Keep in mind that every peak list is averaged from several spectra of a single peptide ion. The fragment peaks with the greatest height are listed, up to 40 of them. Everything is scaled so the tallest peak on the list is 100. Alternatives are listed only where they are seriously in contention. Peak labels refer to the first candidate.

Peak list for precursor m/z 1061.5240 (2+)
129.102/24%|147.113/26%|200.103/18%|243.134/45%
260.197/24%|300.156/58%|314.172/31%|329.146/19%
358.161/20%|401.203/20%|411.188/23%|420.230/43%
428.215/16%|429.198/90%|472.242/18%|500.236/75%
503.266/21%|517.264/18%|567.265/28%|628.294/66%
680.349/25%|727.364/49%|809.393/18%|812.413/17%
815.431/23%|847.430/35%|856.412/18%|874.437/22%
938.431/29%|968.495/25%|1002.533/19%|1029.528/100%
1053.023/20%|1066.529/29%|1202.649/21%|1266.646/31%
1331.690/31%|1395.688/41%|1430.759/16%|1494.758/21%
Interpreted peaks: y1 at 147.113, y2 at 260.197, y3 at 420.230, y4 at 567.265, y5 at 680.349, y6 at 809.393, y7 at 938.431, y8 at 1066.529, y10 at 1266.646, y11 at 1395.688, y12 at 1494.758, y14²⁺ at 847.430, y16²⁺ at 968.495, b3 at 300.156, b4 at 429.198, b5 at 500.236, b6 at 628.294, b7 at 727.364, b8 at 856.412, y1-H2O at 129.102, y4-CH4SO at 503.266, y7-CH4SO at 874.437, y8-CH4SO at 1002.533, y10-CH4SO at 1202.649, y11-CH4SO at 1331.690, y12-CH4SO at 1430.759, y14-CH4SO²⁺ at 815.431, b4-H2O at 411.188, a4 at 401.203, a5 at 472.242, precursor-CH4SO²⁺ at 1029.528, AQ internal at 200.103, LE internal at 243.134, LEA internal at 314.172, EAQ internal at 329.146, DLE internal at 358.161, EAQV internal at 428.215
Matches:
* ADLEAQVESLKEELM[+15.9949]C[+57.0215]LK	99%
Modifications: oxidation on M15 and carbamidomethylation on C16
Molecular formula: C89H152N22O33S2
Explained intensity: 96%
Order taken from the database: A1-D2, S9-L10

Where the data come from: The sample was prepared from Homo sapiens. The fragments were produced by HCD.